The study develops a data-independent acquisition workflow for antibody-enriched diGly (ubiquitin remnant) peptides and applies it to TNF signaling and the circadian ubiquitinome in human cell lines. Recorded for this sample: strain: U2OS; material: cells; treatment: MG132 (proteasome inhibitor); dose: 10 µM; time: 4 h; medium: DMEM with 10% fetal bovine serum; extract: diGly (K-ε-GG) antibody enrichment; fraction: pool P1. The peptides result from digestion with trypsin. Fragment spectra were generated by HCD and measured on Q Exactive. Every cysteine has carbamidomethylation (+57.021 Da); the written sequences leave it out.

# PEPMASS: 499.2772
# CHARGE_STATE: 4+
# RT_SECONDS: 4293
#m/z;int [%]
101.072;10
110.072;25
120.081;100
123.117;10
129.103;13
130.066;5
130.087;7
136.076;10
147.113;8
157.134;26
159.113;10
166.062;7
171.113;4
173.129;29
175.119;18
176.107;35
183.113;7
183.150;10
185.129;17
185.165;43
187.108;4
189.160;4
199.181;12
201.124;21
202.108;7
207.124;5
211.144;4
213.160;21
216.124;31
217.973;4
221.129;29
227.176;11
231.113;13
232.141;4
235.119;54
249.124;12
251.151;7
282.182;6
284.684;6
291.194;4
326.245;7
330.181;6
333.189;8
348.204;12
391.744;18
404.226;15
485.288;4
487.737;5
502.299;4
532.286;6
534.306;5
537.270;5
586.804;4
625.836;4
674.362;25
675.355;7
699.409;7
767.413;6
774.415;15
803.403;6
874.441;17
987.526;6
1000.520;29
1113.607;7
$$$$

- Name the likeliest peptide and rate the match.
  FTVISVPHLPEK(gg)QATGR, probability 0.99

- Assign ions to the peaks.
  {"175.119": "y_1", "232.141": "y_2", "333.189": "y_3", "404.226": "y_4", "532.286": "y_5", "1000.520": "y_8", "1113.607": "y_9", "625.836": "y_10^2+", "674.362": "y_11^2+", "767.413": "y_13^2+", "249.124": "b_2", "231.113": "b_2-H2O", "330.181": "b_3-H2O", "221.129": "a_2", "348.204": "PHL internal", "101.072": "Q immonium", "110.072": "H immonium", "120.081": "F immonium"}

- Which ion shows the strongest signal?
  m/z 120.081, ion F immonium, the immonium ion of phenylalanine.

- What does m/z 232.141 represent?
  m/z 232.141: y_2, the last 2 residues (GR), charge 1+.